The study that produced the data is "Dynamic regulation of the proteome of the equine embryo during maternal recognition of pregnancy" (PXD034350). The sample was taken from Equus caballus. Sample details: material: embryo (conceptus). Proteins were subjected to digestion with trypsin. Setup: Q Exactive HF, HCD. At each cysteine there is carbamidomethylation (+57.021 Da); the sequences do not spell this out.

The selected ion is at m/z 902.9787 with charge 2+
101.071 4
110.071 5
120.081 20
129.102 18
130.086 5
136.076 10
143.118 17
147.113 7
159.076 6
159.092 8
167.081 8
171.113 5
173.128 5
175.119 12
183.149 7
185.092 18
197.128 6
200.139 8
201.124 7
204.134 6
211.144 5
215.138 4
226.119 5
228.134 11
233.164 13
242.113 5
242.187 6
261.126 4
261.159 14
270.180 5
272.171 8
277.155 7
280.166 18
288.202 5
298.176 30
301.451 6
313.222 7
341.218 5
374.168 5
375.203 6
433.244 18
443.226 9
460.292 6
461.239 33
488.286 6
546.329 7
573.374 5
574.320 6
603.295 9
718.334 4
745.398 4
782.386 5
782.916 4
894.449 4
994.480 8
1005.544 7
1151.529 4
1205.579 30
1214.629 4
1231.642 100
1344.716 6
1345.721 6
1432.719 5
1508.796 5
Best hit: PSIYIPEFIAANQSVR, high, 90%
Modified residues: none | Elemental formula: C83H129N21O24 | Intensity explained: 60% | Bonds covered: 7 of 15 | Observed mass: 1803.943 Da | Order taken from the database: P1-S2, P6-E7, F8-I9, A10-V15
Explained peaks: y11+ 1231.64, b4+ 461.24, b3+ 298.18, F immonium 120.08, b3-H2O+ 280.17, a4+ 433.24, b2+ 185.09, FI internal 261.16, FI-CO internal 233.16, y1+ 175.12, Y immonium 136.08, b4-H2O+ 443.23, b2-H2O+ 167.08, IP-CO internal 183.15, y9+ 1005.54, IY internal 277.16, SI internal 201.12, a5+ 546.33, b5+ 574.32, y12+ isotope 1345.72, y12+ 1344.72, IP internal 211.14, a3+ 270.18, SI-CO internal 173.13, PEF internal 374.17, y7+ 745.40, Q immonium 101.07, y11-NH3+ 1214.63